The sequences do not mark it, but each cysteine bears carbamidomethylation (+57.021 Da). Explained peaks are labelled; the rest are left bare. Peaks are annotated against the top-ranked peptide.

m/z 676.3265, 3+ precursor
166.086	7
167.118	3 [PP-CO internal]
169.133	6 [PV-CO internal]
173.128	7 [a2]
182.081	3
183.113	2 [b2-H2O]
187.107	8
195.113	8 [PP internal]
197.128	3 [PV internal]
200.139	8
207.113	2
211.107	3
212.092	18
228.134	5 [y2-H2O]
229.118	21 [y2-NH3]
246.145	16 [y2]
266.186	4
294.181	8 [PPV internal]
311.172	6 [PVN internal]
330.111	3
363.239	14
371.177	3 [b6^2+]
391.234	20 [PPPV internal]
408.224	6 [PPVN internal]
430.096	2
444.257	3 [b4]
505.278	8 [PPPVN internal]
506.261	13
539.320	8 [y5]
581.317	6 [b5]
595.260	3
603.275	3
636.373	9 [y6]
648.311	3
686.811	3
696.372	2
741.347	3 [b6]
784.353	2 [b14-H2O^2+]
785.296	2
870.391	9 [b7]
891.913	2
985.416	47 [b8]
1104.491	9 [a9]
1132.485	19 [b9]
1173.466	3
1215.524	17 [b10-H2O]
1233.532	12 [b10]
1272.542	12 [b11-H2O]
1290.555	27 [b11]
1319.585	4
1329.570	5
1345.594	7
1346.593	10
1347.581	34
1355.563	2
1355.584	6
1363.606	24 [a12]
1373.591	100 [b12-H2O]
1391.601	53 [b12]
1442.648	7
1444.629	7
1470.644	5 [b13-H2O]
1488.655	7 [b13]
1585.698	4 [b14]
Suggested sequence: SISRHCEDFTGTPPPVNL
Estimated confidence: firm
Calculated mass: 2025.9578 Da | Error: -0.1 ppm | Explained intensity: 72% | Species: Caenorhabditis elegans | Observed mass: 2025.958 Da | Specificity: one end was not made by the enzyme

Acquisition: The sample originates from Caenorhabditis elegans. Experimental condition: strain: syp-4::ha(ie29); gfp::cosa-1(meIs8); genotype: HA-tagged SYP-4, GFP-tagged COSA-1; material: meiotic nuclei from germline; time: young adult (48 hours after L1); medium: peptone-enriched nematode growth medium with E. coli OP50; treatment: bait: anti-HA antibody (SYP-4::HA); extract: anti-HA immunoprecipitation, in-gel digestion. The proteins underwent chymotrypsin digestion.